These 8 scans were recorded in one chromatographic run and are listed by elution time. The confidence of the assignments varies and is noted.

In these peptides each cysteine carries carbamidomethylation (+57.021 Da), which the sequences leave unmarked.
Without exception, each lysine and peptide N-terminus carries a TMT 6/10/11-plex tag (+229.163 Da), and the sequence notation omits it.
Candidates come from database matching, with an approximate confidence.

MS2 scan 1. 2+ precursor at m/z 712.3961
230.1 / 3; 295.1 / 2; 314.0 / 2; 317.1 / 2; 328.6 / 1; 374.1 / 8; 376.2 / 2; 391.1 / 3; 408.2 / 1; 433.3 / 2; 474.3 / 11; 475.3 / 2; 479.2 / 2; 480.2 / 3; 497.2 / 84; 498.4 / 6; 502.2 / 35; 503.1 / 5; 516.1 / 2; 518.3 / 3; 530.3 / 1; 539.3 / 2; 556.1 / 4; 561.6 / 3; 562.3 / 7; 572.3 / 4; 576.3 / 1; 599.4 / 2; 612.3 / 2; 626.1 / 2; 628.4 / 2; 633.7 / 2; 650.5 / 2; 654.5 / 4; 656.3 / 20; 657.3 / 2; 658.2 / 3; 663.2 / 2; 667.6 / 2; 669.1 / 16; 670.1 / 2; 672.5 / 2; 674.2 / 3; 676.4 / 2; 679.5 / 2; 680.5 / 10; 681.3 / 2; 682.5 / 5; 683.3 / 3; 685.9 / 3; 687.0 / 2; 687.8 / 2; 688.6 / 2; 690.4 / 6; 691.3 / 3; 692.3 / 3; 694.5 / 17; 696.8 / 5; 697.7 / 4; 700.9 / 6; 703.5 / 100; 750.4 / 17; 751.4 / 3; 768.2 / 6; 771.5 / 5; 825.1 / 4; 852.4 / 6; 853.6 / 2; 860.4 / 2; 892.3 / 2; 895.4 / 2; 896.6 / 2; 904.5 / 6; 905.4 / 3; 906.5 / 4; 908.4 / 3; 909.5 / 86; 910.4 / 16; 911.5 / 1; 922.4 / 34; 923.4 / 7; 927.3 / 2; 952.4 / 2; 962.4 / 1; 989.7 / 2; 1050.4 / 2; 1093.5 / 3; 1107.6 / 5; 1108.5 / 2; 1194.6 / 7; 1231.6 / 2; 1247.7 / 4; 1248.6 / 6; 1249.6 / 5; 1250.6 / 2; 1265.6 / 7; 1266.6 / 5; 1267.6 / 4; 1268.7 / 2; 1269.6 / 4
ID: SGQPGPVGP(+15.99)AGVR (0.70); or something unlisted (0.30)
Interpreted peaks: 317.1 [b1]; 374.1 [b2]; 474.3 [a3]; 497.2 [y5-H2O]; 498.4 [y5-H2O M+1]; 502.2 [b3]; 503.1 [b3 M+1]; 572.3 [y6]; 656.3 [b5]; 657.3 [b5 M+1]; 703.5 [parent-H2O++]; 750.4 [y8-H2O]; 852.4 [b7]; 904.5 [y10-H2O]; 909.5 [b8]; 910.4 [b8 M+1]; 922.4 [y10]; 923.4 [y10 M+1]; 1093.5 [b10]; 1107.6 [y12]; 1108.5 [y12 M+1]

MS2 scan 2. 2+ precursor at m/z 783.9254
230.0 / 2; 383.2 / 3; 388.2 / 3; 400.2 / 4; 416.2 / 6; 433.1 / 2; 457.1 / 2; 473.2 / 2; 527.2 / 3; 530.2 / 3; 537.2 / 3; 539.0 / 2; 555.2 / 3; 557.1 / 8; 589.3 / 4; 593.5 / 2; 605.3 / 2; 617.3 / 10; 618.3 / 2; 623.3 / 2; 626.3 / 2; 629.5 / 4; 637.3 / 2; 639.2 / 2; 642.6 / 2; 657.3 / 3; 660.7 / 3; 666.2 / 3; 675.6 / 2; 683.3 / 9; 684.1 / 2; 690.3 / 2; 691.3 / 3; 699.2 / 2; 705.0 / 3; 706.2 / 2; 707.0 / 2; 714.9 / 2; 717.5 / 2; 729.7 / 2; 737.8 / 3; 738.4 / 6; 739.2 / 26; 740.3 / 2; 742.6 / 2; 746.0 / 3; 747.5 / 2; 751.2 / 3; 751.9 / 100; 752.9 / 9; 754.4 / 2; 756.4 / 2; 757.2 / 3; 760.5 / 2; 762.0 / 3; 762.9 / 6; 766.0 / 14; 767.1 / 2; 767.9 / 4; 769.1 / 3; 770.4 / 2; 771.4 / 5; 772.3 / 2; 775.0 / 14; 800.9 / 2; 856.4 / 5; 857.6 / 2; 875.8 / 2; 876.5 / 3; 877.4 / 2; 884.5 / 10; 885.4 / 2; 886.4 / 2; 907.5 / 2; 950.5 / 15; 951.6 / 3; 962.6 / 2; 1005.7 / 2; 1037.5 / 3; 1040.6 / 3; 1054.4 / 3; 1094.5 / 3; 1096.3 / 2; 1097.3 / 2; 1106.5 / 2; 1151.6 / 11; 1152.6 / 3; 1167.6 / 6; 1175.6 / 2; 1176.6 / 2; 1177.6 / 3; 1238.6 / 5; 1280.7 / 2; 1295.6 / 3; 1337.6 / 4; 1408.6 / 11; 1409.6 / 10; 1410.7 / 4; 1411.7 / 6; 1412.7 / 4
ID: GEGGSPGLP(+15.99)GIAGPR (0.75); or something unlisted (0.25)
Interpreted peaks: 383.2 [y4-NH3]; 388.2 [a2]; 400.2 [y4]; 416.2 [b2]; 473.2 [b3]; 530.2 [b4]; 589.3 [a5]; 617.3 [b5]; 618.3 [b5 M+1]; 683.3 [y7]; 771.4 [b7]; 772.3 [b7 M+1]; 775.0 [parent-H2O++]; 856.4 [a8]; 884.5 [b8]; 885.4 [b8 M+1]; 950.5 [y10]; 951.6 [y10 M+1]; 1037.5 [y11]; 1054.4 [b10]; 1094.5 [y12]; 1151.6 [y13]; 1152.6 [y13 M+1]; 1167.6 [b11]; 1238.6 [b12]; 1280.7 [y14]; 1295.6 [b13]

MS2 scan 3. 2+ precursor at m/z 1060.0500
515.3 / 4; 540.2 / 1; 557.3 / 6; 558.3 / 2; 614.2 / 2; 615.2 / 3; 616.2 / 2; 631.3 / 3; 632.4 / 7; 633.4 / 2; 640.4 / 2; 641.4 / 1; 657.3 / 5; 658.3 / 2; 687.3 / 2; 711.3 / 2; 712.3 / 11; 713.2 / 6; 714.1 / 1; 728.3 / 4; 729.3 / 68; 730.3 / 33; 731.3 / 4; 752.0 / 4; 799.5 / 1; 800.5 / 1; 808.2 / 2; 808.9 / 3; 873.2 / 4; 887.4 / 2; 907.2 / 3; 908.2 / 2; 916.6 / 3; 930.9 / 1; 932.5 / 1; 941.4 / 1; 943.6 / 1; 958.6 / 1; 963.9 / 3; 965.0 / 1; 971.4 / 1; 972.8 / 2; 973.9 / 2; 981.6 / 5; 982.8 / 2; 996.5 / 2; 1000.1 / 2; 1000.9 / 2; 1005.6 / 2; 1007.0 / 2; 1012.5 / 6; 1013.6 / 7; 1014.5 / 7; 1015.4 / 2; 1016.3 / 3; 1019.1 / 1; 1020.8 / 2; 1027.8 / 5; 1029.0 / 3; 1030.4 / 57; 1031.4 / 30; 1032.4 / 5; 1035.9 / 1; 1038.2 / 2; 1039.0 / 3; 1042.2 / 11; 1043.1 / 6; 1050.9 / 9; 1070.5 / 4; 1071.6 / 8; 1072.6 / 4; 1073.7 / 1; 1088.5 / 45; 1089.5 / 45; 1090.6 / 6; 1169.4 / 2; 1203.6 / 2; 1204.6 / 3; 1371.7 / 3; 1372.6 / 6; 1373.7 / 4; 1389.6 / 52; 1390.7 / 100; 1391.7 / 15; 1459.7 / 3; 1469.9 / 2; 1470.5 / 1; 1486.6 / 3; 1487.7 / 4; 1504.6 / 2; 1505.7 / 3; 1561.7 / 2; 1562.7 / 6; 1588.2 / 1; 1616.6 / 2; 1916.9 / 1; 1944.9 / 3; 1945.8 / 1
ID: GN(+0.98)RGDSVDQCALIQSIR (0.90)
Protein's organism: Mus musculus
Interpreted peaks: 615.2 [b4]; 712.3 [b5-H2O]; 729.3 [y6]; 1014.5 [b8-NH3]; 1015.4 [b8-NH3 M+1]; 1050.9 [parent-H2O++]; 1070.5 [y9-H2O]; 1071.6 [y9-NH3]; 1072.6 [y9-NH3 M+1]; 1088.5 [y9]; 1203.6 [y10]; 1371.7 [y12-H2O]; 1389.6 [y12]; 1390.7 [b11]; 1391.7 [b11 M+1]; 1487.7 [y13-NH3]; 1944.9 [b16]; 1945.8 [b16 M+1]

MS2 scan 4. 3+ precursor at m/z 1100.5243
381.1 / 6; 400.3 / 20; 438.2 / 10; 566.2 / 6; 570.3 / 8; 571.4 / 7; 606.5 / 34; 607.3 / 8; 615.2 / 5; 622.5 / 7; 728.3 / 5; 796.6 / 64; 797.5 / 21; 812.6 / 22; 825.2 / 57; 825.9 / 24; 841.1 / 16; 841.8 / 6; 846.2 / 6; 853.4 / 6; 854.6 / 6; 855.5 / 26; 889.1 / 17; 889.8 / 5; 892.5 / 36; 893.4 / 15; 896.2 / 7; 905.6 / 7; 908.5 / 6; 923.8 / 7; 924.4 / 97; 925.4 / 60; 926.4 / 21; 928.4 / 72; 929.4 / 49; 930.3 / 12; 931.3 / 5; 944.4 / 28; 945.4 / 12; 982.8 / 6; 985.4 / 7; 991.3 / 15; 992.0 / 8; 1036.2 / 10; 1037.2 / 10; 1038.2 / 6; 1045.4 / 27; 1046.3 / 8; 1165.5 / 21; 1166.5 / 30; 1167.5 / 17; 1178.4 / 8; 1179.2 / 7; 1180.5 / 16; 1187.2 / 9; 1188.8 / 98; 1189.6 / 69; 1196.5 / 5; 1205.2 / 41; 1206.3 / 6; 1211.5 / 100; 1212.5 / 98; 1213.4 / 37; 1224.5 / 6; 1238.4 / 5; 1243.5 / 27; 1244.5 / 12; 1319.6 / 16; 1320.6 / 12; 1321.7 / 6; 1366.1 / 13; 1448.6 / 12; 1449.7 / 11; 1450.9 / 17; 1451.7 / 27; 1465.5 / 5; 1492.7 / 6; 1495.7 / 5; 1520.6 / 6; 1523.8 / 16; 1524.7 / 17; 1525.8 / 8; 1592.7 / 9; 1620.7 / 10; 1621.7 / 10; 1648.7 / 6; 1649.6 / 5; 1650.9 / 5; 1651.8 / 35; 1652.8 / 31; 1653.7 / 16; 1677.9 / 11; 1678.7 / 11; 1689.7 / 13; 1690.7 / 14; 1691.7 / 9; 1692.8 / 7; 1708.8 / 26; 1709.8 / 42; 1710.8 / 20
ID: GLP(+15.99)GP(+15.99)P(+15.99)GAP(+15.99)GPQGFQGPPGEPGEP(+15.99)GGSGPMGPR (0.20); or GLP(+15.99)GPP(+15.99)GAP(+15.99)GP(+15.99)QGFQGPPGEPGEP(+15.99)GGSGPMGPR (0.15); or something unlisted (0.65)
Too few site-determining ions to place the modification firmly.
Interpreted peaks, assuming the first: 400.3 [b2]; 570.3 [b4]; 606.5 [y13++]; 796.6 [y17++]; 825.2 [y18++]; 853.4 [b7]; 889.1 [y19++]; 924.4 [b8]; 925.4 [b8 M+1]; 928.4 [y10]; 929.4 [y10 M+1]; 991.3 [y21++]; 1188.8 [y25++]; 1211.5 [y13]; 1243.5 [b24++ or y27-H2O++]; 1319.6 [b12]; 1320.6 [b12 M+1]; 1450.9 [y31++]; 1523.8 [b14]; 1524.7 [b14 M+1]; 1648.7 [y18]; 1649.6 [y18 M+1]; 1651.8 [b15]; 1652.8 [b15 M+1]; 1708.8 [b16]

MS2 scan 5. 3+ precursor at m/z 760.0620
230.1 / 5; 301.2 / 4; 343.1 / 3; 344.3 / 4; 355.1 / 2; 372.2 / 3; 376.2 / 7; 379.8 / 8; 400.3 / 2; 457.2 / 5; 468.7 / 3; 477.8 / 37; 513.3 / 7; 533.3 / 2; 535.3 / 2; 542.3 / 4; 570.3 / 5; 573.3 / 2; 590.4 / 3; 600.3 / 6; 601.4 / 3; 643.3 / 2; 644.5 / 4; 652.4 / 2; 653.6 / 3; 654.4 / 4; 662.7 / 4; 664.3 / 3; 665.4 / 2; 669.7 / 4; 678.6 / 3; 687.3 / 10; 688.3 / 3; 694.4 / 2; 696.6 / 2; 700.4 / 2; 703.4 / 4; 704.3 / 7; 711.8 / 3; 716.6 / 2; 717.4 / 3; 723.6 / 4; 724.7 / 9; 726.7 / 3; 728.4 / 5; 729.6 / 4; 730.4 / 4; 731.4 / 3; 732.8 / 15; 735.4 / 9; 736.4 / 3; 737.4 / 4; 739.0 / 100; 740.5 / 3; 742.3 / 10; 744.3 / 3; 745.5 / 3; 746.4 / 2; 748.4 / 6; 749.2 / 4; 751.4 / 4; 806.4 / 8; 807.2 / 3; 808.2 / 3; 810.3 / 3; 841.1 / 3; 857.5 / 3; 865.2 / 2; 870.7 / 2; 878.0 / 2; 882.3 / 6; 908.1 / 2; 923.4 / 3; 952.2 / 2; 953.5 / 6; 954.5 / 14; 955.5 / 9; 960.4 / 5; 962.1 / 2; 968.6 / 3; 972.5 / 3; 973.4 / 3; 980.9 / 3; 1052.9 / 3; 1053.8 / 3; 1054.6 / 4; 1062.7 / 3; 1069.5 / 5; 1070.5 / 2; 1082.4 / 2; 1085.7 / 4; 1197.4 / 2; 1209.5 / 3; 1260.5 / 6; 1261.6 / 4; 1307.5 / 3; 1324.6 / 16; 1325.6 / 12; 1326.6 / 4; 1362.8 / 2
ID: LW(+3.99)MAAM(+15.99)QQDPVASSHK (0.85); or something unlisted (0.15)
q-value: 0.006
Protein's organism: Mus musculus
Interpreted peaks: 343.1 [b1]; 376.2 [y1]; 379.8 [y5++]; 477.8 [y7++]; 513.3 [y2]; 533.3 [b2]; 535.3 [y8++]; 600.3 [y3]; 601.4 [y3 M+1]; 664.3 [b3]; 687.3 [y4]; 688.3 [y4 M+1]; 735.4 [b4]; 736.4 [b4 M+1]; 806.4 [b5]; 807.2 [b5 M+1]; 857.5 [y6]; 953.5 [b6]; 954.5 [y7]; 955.5 [y7 M+1]; 1069.5 [y8]; 1070.5 [y8 M+1]; 1209.5 [b8]; 1324.6 [b9]

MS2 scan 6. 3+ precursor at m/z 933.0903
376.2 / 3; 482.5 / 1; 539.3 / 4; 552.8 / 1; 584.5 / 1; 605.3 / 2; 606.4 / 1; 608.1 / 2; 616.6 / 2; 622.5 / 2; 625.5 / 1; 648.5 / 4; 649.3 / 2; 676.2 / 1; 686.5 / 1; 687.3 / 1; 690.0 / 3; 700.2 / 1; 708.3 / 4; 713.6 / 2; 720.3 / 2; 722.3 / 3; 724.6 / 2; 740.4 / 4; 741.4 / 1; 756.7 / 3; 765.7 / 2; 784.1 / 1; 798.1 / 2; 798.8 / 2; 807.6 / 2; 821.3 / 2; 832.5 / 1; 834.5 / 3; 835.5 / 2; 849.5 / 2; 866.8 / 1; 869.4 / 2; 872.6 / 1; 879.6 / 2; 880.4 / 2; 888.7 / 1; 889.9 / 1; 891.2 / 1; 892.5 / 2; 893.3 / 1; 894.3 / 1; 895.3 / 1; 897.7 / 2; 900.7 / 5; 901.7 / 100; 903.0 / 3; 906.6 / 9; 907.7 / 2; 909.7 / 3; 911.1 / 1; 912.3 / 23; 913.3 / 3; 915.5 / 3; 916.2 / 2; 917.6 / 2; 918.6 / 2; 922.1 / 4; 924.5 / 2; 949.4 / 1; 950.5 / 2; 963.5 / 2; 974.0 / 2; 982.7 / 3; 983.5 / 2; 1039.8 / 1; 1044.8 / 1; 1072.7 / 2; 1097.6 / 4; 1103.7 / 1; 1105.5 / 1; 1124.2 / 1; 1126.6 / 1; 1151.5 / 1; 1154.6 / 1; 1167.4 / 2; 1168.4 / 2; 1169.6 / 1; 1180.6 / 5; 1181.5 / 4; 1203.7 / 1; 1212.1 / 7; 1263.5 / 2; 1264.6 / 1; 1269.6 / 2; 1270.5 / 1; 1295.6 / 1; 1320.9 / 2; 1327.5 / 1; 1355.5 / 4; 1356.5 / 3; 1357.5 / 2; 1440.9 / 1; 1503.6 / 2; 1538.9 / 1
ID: FFTSHNGM(+15.99)QFSTW(+31.99)DNDNDK (0.40); or something unlisted (0.60)
Interpreted peaks: 376.2 [y1]; 648.5 [b9++]; 834.5 [y5]; 835.5 [y5 M+1]; 880.4 [y12-H2O++]; 1355.5 [y9]; 1356.5 [y9 M+1]

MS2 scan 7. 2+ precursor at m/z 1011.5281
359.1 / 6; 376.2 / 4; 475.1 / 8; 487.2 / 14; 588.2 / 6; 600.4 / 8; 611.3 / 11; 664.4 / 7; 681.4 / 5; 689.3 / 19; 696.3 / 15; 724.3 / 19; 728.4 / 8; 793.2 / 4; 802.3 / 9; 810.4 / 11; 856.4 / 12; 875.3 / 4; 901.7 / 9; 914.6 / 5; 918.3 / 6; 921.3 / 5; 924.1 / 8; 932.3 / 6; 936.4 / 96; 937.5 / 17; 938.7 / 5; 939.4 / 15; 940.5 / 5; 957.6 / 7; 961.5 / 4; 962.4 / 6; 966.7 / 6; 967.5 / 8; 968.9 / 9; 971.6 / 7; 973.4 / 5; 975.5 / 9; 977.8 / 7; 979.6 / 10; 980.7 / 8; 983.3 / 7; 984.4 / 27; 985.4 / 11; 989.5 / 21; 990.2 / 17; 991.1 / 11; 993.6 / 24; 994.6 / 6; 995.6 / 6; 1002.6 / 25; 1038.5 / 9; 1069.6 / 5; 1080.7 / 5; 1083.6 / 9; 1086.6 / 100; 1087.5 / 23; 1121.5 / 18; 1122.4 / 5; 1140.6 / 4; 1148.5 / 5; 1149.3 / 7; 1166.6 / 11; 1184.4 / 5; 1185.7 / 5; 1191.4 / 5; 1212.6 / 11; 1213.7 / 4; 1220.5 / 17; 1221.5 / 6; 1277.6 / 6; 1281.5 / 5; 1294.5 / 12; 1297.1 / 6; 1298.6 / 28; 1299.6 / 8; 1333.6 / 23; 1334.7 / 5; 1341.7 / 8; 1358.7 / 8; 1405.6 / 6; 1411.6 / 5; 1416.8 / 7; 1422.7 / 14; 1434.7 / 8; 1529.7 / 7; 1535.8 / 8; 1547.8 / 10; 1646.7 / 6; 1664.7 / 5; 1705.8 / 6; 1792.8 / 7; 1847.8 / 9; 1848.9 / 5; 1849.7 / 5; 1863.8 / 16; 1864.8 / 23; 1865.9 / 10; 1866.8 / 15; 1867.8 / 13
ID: EQLQQQVEEW(+31.99)SK (0.90)
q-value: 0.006
Protein's organism: Mus musculus
Interpreted peaks: 359.1 [b1]; 376.2 [y1]; 487.2 [b2]; 600.4 [b3]; 664.4 [y3-NH3]; 681.4 [y3]; 728.4 [b4]; 810.4 [y4]; 856.4 [b5]; 921.3 [y5-H2O]; 939.4 [y5]; 940.5 [y5 M+1]; 967.5 [b6-NH3]; 984.4 [b6]; 985.4 [b6 M+1]; 1002.6 [parent-H2O++]; 1038.5 [y6]; 1083.6 [b7]; 1148.5 [y7-H2O]; 1166.6 [y7]; 1212.6 [b8]; 1213.7 [b8 M+1]; 1277.6 [y8-NH3]; 1294.5 [y8]; 1341.7 [b9]; 1405.6 [y9-NH3]; 1422.7 [y9]; 1535.8 [y10]

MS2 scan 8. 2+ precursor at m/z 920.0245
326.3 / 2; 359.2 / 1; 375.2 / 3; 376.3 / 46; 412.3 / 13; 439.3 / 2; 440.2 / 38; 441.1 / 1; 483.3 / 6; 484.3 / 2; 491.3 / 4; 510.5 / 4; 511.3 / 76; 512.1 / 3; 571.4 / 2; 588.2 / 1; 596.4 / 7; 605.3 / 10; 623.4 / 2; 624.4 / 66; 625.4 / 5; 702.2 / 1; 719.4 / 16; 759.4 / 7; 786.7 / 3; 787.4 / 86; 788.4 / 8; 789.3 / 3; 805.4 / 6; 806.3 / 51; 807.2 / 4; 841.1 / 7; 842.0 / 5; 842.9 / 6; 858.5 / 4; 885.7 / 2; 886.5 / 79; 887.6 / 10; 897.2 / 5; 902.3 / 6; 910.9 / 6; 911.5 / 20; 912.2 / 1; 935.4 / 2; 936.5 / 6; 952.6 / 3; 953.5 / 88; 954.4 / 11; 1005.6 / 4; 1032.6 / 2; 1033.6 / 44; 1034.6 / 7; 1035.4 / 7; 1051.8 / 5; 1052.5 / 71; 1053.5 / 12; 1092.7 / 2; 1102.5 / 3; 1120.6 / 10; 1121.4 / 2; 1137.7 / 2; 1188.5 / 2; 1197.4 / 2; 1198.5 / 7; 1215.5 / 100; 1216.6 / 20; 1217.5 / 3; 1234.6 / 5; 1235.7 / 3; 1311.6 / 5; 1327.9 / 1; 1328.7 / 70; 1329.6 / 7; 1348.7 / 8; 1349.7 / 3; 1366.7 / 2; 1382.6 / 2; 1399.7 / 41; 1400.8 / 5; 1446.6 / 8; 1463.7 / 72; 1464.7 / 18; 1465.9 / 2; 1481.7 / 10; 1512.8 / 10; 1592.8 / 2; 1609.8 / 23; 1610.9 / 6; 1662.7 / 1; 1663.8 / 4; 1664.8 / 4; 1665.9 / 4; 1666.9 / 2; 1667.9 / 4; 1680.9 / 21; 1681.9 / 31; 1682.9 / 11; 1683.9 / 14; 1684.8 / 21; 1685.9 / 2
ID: PLALYVFSNNDK (0.99)
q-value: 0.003
Protein's organism: Mus musculus
Interpreted peaks: 376.3 [y1]; 412.3 [a2]; 440.2 [b2]; 441.1 [b2 M+1]; 483.3 [a3]; 491.3 [y2]; 511.3 [b3]; 512.1 [b3 M+1]; 596.4 [a4]; 605.3 [y3]; 624.4 [b4]; 625.4 [b4 M+1]; 719.4 [y4]; 759.4 [a5]; 787.4 [b5]; 806.3 [y5]; 807.2 [y5 M+1]; 858.5 [a6]; 886.5 [b6]; 887.6 [b6 M+1]; 935.4 [y6-H2O]; 936.5 [y6-NH3]; 953.5 [y6]; 954.4 [y6 M+1]; 1005.6 [a7]; 1033.6 [b7]; 1035.4 [y7-NH3]; 1052.5 [y7]; 1053.5 [y7 M+1]; 1120.6 [b8]; 1121.4 [b8 M+1]; 1198.5 [y8-NH3]; 1215.5 [y8]; 1216.6 [y8 M+1]; 1234.6 [b9]; 1235.7 [b9 M+1]; 1311.6 [y9-NH3]; 1328.7 [y9]; 1329.6 [y9 M+1]; 1348.7 [b10]; 1349.7 [b10 M+1]; 1382.6 [y10-NH3]; 1399.7 [y10]; 1400.8 [y10 M+1]; 1446.6 [b11-NH3]; 1463.7 [b11]; 1464.7 [b11 M+1]; 1512.8 [y11]

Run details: The sample was taken from Mus musculus. Enzyme: trypsin. Data were collected with CID fragmentation on Orbitrap Fusion Lumos. Fragment tolerance: 0.5 m/z.